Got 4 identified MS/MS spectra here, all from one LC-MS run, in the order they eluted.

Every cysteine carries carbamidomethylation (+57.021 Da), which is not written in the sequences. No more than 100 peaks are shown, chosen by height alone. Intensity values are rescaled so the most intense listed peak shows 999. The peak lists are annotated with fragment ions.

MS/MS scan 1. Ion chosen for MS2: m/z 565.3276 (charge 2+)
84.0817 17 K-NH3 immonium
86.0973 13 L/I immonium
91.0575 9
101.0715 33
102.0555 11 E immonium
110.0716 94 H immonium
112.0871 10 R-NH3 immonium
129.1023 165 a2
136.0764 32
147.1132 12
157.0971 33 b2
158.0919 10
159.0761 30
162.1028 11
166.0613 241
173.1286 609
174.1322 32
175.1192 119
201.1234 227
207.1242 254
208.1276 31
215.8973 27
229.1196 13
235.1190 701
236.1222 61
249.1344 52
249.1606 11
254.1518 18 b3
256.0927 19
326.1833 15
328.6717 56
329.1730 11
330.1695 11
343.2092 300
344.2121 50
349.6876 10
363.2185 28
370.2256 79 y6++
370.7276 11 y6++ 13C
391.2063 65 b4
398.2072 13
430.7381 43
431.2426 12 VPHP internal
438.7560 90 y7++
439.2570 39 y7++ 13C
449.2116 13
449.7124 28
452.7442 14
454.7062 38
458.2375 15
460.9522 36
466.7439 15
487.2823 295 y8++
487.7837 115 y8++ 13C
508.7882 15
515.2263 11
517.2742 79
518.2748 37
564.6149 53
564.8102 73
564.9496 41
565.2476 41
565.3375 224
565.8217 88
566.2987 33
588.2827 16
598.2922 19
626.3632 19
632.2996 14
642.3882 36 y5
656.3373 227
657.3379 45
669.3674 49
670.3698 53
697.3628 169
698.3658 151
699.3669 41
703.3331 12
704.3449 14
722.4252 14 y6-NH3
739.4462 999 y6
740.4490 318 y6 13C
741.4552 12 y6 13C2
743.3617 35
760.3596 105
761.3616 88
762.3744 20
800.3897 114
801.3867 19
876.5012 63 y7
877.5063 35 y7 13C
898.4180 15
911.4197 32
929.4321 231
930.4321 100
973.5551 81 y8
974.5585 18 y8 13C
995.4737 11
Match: GVPHPPRKEL
Estimated confidence: 90%
Calculated monoisotopic mass: 1128.6404 Da; Backbone bonds with an ion: 4 of 9; Organism: Frankia alni
Further peaks fit a co-eluting peptide: TVEGSPTDPAR [z=2] - y1 175.1192, b2 201.1234, y3 343.2092, y4 458.2375, y6 656.3373, y7 743.3617, y8 800.3897, y9 929.4321

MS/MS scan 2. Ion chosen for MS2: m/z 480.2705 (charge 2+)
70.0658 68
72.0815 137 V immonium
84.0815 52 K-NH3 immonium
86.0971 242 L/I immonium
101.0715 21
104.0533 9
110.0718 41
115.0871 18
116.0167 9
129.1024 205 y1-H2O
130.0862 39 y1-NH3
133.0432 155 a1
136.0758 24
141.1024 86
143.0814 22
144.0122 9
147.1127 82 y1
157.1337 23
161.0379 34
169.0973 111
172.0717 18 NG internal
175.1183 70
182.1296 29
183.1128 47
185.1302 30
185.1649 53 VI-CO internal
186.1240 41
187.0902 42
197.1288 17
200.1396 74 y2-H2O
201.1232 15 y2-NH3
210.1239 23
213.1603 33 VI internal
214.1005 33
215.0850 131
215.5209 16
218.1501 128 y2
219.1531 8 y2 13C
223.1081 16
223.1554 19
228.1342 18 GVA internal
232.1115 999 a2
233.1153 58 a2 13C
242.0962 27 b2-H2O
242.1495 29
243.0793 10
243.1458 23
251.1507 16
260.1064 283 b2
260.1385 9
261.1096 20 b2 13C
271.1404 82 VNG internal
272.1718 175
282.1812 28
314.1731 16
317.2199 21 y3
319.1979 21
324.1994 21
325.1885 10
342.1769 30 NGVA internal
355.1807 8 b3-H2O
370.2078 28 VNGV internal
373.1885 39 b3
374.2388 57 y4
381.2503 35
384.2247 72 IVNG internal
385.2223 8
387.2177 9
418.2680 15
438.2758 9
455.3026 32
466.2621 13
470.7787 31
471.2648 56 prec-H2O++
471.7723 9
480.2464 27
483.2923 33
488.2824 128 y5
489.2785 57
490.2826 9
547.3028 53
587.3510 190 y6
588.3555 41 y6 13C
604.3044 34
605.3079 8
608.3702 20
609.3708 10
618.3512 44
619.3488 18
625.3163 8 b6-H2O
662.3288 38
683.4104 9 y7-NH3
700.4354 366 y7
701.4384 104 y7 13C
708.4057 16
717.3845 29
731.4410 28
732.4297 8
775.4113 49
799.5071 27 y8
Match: CVIVNGVAK
Estimated confidence: 99%
Calculated monoisotopic mass: 958.5270 Da; Backbone bonds with an ion: 8 of 8; Organism: Frankia alni
Further peaks fit a co-eluting peptide: GKLDGIAMR [z=2] - y1 175.1183, b2 186.1240, y4 490.2826, y5 547.3028, y6 662.3288, y7 775.4113

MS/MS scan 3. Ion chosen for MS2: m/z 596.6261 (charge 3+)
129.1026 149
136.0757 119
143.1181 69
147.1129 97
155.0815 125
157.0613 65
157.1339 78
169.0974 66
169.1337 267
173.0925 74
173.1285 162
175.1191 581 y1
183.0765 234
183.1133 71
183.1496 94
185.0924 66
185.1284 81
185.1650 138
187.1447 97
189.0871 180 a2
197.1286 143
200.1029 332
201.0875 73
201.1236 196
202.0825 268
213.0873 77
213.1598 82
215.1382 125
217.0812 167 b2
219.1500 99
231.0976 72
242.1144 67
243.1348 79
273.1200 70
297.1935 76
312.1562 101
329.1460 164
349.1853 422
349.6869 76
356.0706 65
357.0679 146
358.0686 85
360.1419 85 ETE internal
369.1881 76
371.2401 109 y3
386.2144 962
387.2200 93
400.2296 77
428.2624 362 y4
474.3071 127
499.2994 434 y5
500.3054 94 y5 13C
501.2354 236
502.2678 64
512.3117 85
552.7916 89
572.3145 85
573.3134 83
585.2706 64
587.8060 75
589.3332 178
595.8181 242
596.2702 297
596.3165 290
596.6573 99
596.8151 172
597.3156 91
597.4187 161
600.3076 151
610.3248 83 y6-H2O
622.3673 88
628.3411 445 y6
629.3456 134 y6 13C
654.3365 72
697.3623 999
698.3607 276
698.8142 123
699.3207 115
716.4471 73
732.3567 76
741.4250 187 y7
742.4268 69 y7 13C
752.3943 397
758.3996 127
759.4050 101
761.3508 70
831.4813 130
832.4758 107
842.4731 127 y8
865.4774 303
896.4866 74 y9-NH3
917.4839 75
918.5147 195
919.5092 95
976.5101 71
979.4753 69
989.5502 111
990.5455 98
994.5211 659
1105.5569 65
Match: SETEEVAEATLEAGPVR
Estimated confidence: 99%
Calculated monoisotopic mass: 1786.8585 Da; Backbone bonds with an ion: 8 of 16; Organism: Frankia alni

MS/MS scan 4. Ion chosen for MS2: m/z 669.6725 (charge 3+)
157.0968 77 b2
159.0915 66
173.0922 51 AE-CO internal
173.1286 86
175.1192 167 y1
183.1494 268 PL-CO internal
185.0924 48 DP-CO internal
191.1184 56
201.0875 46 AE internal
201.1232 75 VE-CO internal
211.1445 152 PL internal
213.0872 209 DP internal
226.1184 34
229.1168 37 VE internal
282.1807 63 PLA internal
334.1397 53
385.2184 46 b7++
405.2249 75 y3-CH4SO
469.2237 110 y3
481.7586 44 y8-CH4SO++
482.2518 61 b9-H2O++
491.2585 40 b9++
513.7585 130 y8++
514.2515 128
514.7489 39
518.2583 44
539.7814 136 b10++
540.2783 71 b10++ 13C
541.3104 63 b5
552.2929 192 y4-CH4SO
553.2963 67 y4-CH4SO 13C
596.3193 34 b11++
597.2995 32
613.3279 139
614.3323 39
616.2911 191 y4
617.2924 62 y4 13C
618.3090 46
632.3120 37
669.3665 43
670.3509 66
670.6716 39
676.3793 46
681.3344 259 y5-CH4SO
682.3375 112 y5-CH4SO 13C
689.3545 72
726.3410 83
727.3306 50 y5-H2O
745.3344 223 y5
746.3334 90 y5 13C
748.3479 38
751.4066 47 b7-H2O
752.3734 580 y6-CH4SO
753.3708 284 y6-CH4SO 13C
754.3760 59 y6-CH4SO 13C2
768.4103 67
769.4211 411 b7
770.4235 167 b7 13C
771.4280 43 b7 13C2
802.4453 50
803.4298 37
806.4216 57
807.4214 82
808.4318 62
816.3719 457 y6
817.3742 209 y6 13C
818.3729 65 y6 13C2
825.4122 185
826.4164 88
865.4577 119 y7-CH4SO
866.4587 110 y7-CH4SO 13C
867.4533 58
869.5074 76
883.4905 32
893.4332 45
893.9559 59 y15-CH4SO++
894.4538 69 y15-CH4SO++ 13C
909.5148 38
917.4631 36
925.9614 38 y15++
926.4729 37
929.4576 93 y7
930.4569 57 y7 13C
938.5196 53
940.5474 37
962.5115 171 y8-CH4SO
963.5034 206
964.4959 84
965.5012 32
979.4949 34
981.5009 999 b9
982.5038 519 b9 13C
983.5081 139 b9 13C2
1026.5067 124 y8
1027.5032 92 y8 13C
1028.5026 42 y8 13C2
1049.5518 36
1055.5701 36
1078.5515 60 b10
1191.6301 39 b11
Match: GVVERIDPDPLAEFFM[Oxidation]R
Estimated confidence: 99%
Calculated monoisotopic mass: 2005.9931 Da; Backbone bonds with an ion: 10 of 16; Organism: Frankia alni

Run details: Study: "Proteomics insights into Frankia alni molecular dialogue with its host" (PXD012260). The origin of the sample is Frankia alni ACN14a. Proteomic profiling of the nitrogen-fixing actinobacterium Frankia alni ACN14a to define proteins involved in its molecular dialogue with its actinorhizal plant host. The sample: strain: ACN14a. Peptides were produced with trypsin as the protease. Instrument used: Q Exactive.